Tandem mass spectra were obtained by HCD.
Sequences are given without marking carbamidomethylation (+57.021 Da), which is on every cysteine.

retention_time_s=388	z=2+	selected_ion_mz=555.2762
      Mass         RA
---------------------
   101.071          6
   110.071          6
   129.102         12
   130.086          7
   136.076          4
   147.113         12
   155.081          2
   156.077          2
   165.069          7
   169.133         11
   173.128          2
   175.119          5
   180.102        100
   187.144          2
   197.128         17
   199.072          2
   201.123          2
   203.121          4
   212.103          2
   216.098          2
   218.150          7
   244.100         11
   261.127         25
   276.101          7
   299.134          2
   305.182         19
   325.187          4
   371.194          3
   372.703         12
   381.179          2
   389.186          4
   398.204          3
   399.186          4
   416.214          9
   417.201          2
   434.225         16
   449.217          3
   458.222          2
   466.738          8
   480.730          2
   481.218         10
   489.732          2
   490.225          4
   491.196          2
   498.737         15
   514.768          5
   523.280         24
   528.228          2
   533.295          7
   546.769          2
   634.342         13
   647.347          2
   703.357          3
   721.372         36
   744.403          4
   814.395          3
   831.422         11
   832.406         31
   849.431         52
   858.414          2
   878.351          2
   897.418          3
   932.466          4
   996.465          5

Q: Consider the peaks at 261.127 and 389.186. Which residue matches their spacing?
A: The spacing of 128.059 matches glutamine (Q), whose residue mass is 128.059.

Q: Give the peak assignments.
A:
imm Q	101.071
y1-H2O	129.102
y1-NH3	130.086
y1	147.113
b2-CH4SO	197.128
y2-NH3	201.123
internal QS	216.098
y2	218.150
b2	261.127
internal M[Oxidation]Q	276.101
y3	305.182
b3-CH4SO	325.187
b3	389.186
y4-H2O	416.214
y4-NH3	417.201
y4	434.225
y9-CH4SO^2+	466.738
y9-H2O^2+	489.732
y9-NH3^2+	490.225
y9^2+	498.737
prec-CH4SO^2+	523.280
y5	533.295
prec-NH3^2+	546.769
y6	634.342
y7-H2O	703.357
y7	721.372
y8-H2O	831.422
y8-NH3	832.406
y8	849.431
y9-CH4SO	932.466
y9	996.465

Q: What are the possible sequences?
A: LM[Oxidation]QSTVESAK
Confidence in the match: secure